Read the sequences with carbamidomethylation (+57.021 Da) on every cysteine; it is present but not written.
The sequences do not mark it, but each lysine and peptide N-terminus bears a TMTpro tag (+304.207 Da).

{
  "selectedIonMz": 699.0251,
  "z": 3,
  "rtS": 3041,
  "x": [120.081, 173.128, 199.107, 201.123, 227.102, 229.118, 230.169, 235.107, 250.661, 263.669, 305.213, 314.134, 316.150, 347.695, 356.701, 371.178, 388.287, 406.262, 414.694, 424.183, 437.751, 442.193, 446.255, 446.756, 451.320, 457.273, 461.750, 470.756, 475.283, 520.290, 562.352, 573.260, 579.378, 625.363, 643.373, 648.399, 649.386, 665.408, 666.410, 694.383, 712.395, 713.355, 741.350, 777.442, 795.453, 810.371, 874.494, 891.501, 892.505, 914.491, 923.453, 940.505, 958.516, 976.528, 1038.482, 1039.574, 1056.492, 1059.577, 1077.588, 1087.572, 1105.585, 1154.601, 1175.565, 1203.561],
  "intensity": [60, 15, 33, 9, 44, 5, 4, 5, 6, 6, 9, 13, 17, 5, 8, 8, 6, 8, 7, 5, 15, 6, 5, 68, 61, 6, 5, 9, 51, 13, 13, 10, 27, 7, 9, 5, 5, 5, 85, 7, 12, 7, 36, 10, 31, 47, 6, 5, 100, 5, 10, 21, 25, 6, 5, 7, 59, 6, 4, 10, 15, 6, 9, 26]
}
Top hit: TS[+79.9663]PASLDFPESQK, confident
PTMs: phosphorylation on S2 | Chemical formula: C77[13C]14H146N17[15N]4O32P | Calculated monoisotopic mass: 2094.0531 Da | Mass error: +0.2 ppm | Bond coverage: 10 of 12 | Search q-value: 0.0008 | Source protein: Chromosome alignment-maintaining phosphoprotein 1 (CHAMP1, Q96JM3) | Organism: Homo sapiens | Precursor neutral mass: 2094.053 Da
Fragment ions:
451.32	y1
579.38	y2
666.41	y3
795.45	y4
892.51	y5
446.76	y5++
1039.57	y6
520.29	y6++
1154.60	y7
406.26	b1
573.26	b2
741.35	b4
1056.49	b7
1203.56	b8
562.35	y2-NH3
648.40	y3-H2O
649.39	y3-NH3
777.44	y4-H2O
874.49	y5-H2O
437.75	y5-H2O++
475.28	b2-H3PO4
643.37	b4-H3PO4
810.37	b5-H2O
923.45	b6-H2O
958.52	b7-H3PO4
1038.48	b7-H2O
1105.59	b8-H3PO4
713.36	a4
1175.57	a8
173.13	internal-SL-CO
199.11	internal-PE-CO
201.12	internal-SL
227.10	internal-PE
229.12	internal-LD
314.13	internal-PES
316.15	internal-SLD
442.19	internal-PESQ
120.08	F immonium
305.21	intact tag

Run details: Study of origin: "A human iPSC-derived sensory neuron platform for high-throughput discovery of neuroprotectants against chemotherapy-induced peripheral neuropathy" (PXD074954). Species: Homo sapiens. Recorded for this sample: run type: fraction series; extract: Fe-NTA phosphopeptide enrichment; fraction: 18. Protease for the digest: trypsin. Spectra were acquired by HCD fragmentation; the instrument was Orbitrap Ascend.